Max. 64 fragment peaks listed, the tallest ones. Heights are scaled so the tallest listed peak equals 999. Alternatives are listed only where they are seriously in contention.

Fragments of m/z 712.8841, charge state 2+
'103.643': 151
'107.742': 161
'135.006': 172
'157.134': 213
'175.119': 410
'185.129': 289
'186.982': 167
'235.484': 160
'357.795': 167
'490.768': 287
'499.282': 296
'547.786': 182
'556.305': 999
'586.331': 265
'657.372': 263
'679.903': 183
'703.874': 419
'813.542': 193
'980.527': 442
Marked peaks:
175.119: y(1)
586.331: y(5)
657.372: y(6)
499.282: y(9)(2+)
556.305: y(10)(2+)
185.129: b(2)
980.527: y(9)-NH3
490.768: y(9)-NH3(2+)
547.786: y(10)-NH3(2+)
157.134: a(2)
703.874: precursor-H2O(2+)
Candidate sequences:
1) AIENPSRAPVQSR	high, 99%
Theoretical neutral mass: 1423.7532 Da | Error: +0.3 ppm | Bond coverage: 6 of 12 | Taxon: Aspergillus brasiliensis | Neutral mass: 1423.754 Da | Order not fixed by the main ion series: A1-I2, P5-R7, P9-S12

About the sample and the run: The origin of the sample is Aspergillus brasiliensis CBS 101740. Sample conditions: strain: CBS 101740; material: conidia; treatment: untreated control; dose: 0 J/cm2. The proteins had been digested by trypsin. The peptides were measured on Q Exactive HF.